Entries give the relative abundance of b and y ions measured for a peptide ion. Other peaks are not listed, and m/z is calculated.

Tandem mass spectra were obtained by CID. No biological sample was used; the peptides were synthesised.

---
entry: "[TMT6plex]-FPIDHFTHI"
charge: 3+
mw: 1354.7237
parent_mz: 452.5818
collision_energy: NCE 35
mz_array: [132.102, 259.142, 269.161, 327.672, 370.208, 377.239, 385.185, 420.234, 441.727, 474.291, 490.253, 493.768, 517.277, 544.292, 587.375, 612.822, 654.336, 702.402, 769.363, 839.461, 986.530, 1087.577]
intensity_array: [3, 5, 11, 55, 15, 33, 22, 53, 8, 2, 5, 12, 31, 18, 16, 100, 10, 49, 12, 2, 2, 4]
ion: ["y1", "y4++", "y2", "y5++", "y3", "b1", "y6++", "b5++", "y7++", "b2", "y8++", "b6++", "y4", "b7++", "b3", "b8++", "y5", "b4", "y6", "b5", "b6", "b7"]

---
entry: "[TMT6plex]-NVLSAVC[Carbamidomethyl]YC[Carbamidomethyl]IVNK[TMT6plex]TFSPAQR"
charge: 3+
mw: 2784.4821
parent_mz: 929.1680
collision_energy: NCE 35
mz_array: [344.213, 374.215, 443.282, 471.267, 556.366, 558.299, 582.340, 639.362, 643.398, 688.896, 705.368, 714.435, 745.438, 806.416, 813.503, 825.453, 906.985, 973.534, 987.000, 990.544, 1036.535, 1041.068, 1072.053, 1114.602, 1115.569, 1136.597, 1158.118, 1163.673, 1172.111, 1206.645, 1221.645, 1242.163, 1277.716, 1296.628, 1306.193, 1376.785, 1409.712, 1489.869, 1508.780, 1622.823, 1649.900, 1812.963]
intensity_array: [32, 2, 45, 30, 32, 27, 9, 16, 23, 20, 30, 34, 20, 41, 48, 14, 16, 20, 52, 55, 25, 14, 20, 30, 100, 16, 82, 27, 95, 27, 61, 9, 34, 16, 39, 18, 11, 9, 11, 5, 5, 2]
ion: ["b1", "y3", "b2", "y4", "b3", "y5", "y8++", "y9++", "b4", "y10++", "y6", "b5", "y11++", "y7", "b6", "y12++", "y13++", "b7", "y14++", "b13++", "y15++", "b14++", "y16++", "b15++", "y17++", "b8", "b16++", "y8", "y18++", "b17++", "y19++", "b18++", "y9", "b9", "b19++", "y10", "b10", "y11", "b11", "b12", "y12", "y13"]

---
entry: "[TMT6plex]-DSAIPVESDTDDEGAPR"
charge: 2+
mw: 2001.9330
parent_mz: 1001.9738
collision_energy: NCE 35
mz_array: [345.197, 400.230, 432.229, 503.266, 529.273, 616.350, 644.300, 645.776, 713.403, 759.327, 812.472, 860.374, 941.514, 975.401, 1028.546, 1062.433, 1143.573, 1191.476, 1290.544, 1359.648, 1387.597, 1474.675, 1500.681, 1571.718, 1603.717, 1658.750, 1660.739, 1731.776]
intensity_array: [8, 7, 11, 34, 21, 51, 16, 2, 2, 1, 4, 25, 9, 2, 1, 12, 16, 6, 2, 14, 100, 21, 6, 3, 5, 9, 1, 4]
ion: ["b1", "y4", "b2", "b3", "y5", "b4", "y6", "y12++", "b5", "y7", "b6", "y8", "b7", "y9", "b8", "y10", "b9", "y11", "y12", "b11", "y13", "b12", "y14", "y15", "b13", "y16", "b14", "b15"]

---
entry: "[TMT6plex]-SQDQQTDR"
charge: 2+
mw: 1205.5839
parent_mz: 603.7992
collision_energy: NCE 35
mz_array: [175.119, 290.146, 317.202, 391.194, 445.261, 519.252, 560.288, 647.311, 688.346, 762.338, 816.405, 890.396, 917.453, 1032.479]
intensity_array: [7, 1, 5, 3, 4, 2, 100, 69, 7, 2, 10, 5, 4, 36]
ion: ["y1", "y2", "b1", "y3", "b2", "y4", "b3", "y5", "b4", "y6", "b5", "y7", "b6", "b7"]

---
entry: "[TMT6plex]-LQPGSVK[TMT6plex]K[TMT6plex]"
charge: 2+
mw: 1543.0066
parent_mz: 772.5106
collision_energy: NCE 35
mz_array: [343.254, 376.276, 471.313, 488.831, 537.358, 568.366, 584.876, 601.387, 625.387, 733.534, 1073.708, 1168.745, 1201.767]
intensity_array: [29, 93, 29, 7, 79, 7, 57, 43, 7, 100, 14, 50, 21]
ion: ["b1", "y1", "b2", "y5++", "y6++", "b3", "b7++", "y7++", "b4", "y2", "y6", "b7", "y7"]

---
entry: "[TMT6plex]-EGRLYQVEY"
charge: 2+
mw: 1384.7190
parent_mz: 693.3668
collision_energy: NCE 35
mz_array: [343.213, 359.213, 410.192, 416.234, 424.745, 488.774, 538.251, 572.335, 602.830, 848.483, 970.499, 976.541, 1027.521, 1075.610, 1204.652]
intensity_array: [1, 6, 3, 3, 4, 33, 66, 5, 100, 5, 1, 7, 10, 8, 3]
ion: ["b4++", "b1", "y3", "b2", "b5++", "b6++", "y4", "b3", "b8++", "b5", "y7", "b6", "y8", "b7", "b8"]

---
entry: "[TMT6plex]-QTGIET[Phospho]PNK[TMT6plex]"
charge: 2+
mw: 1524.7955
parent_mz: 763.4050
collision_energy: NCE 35
mz_array: [358.229, 376.276, 459.276, 490.319, 516.298, 584.794, 587.371, 629.382, 897.428, 939.439, 1067.534, 1150.534, 1168.581]
intensity_array: [5, 13, 3, 4, 4, 1, 100, 10, 1, 1, 2, 3, 4]
ion: ["b1", "y1", "b2", "y2", "b3", "y8++", "y3", "b4", "y5", "b6", "y7", "b8", "y8"]

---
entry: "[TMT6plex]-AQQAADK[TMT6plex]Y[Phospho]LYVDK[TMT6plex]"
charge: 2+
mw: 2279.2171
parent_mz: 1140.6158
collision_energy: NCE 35
mz_array: [376.276, 429.266, 491.303, 557.324, 586.345, 590.371, 628.362, 699.399, 707.860, 733.907, 753.434, 764.402, 791.420, 814.426, 826.939, 845.934, 862.457, 866.518, 895.468, 952.982, 1109.548, 1171.684, 1414.713, 1466.806, 1527.797, 1581.833, 1652.870, 1690.861, 1723.907, 1789.929, 1904.956]
intensity_array: [44, 8, 13, 15, 1, 9, 14, 13, 1, 10, 14, 4, 2, 100, 2, 8, 5, 11, 6, 28, 14, 9, 6, 53, 10, 8, 7, 10, 6, 14, 51]
ion: ["y1", "b2", "y2", "b3", "b7++", "y3", "b4", "b5", "b8++", "y7++", "y4", "b9++", "y8++", "b6", "y9++", "b10++", "y10++", "y5", "b11++", "b12++", "y6", "b7", "b8", "y7", "b9", "y8", "y9", "b10", "y10", "b11", "b12"]

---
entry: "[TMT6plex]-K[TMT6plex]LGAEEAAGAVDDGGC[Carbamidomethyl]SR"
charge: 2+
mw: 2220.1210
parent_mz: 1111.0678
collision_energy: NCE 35
mz_array: [536.225, 587.428, 632.765, 643.379, 651.252, 678.898, 700.512, 757.534, 766.278, 785.946, 817.857, 828.571, 843.459, 865.347, 900.481, 936.384, 957.613, 980.496, 993.405, 1024.012, 1064.443, 1086.656, 1135.480, 1157.693, 1228.730, 1264.522, 1285.752, 1356.789, 1393.565, 1455.857, 1464.602, 1521.623, 1570.884, 1634.708, 1685.911]
intensity_array: [78, 19, 6, 3, 47, 6, 11, 6, 8, 6, 3, 8, 6, 6, 6, 8, 22, 6, 14, 8, 11, 25, 17, 8, 14, 14, 6, 11, 3, 14, 3, 11, 78, 19, 100]
ion: ["y5", "b1", "y13++", "b9++", "y6", "b10++", "b2", "b3", "y7", "b12++", "y17++", "b4", "b13++", "y8", "b15++", "y9", "b5", "b16++", "y10", "b17++", "y11", "b6", "y12", "b7", "b8", "y13", "b9", "b10", "y14", "b11", "y15", "y16", "b12", "y17", "b13"]

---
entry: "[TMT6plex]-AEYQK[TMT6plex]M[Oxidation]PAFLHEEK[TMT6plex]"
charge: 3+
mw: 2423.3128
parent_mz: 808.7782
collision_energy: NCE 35
mz_array: [301.207, 376.276, 386.214, 430.250, 505.318, 516.290, 539.818, 593.313, 600.335, 613.336, 634.361, 673.852, 697.381, 721.372, 770.915, 771.420, 827.457, 884.504, 895.987, 960.508, 998.042, 1025.029, 1031.572, 1062.564, 1102.609, 1199.662]
intensity_array: [6, 44, 6, 11, 44, 6, 28, 6, 28, 44, 44, 6, 33, 17, 44, 100, 44, 44, 17, 33, 17, 28, 22, 6, 78, 33]
ion: ["b1", "y1", "y4++", "b2", "y2", "y6++", "b5++", "b3", "y8++", "b6++", "y3", "y9++", "b8++", "b4", "b9++", "y4", "b10++", "y5", "b11++", "b12++", "y12++", "b13++", "y6", "y13++", "y7", "y8"]

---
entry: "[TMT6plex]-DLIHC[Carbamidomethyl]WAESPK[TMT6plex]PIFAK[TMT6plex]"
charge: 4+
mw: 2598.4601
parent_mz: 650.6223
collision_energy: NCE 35
mz_array: [345.197, 354.716, 376.276, 402.763, 420.281, 434.731, 447.313, 458.281, 527.771, 563.289, 571.365, 578.011, 581.392, 594.381, 599.324, 627.811, 629.918, 631.355, 669.369, 671.327, 673.434, 677.041, 707.465, 708.424, 714.736, 718.392, 719.853, 737.955, 742.071, 752.431, 773.474, 804.518, 866.514, 868.455, 898.482, 946.529]
intensity_array: [6, 19, 5, 3, 13, 52, 8, 9, 28, 31, 35, 1, 5, 17, 35, 32, 91, 25, 4, 21, 59, 11, 4, 35, 1, 6, 2, 78, 6, 4, 100, 27, 70, 8, 7, 18]
ion: ["b1", "b4++", "y1", "y5++", "y7+++", "b5++", "y2", "b2", "b6++", "b7++", "b3", "y11+++", "y6++", "y3", "b11+++", "b8++", "y7++", "y12+++", "b13+++", "b9++", "y8++", "y13+++", "y4", "b4", "y14+++", "b14+++", "b10++", "y9++", "b15+++", "y15+++", "y10++", "y5", "y11++", "b5", "b11++", "y12++"]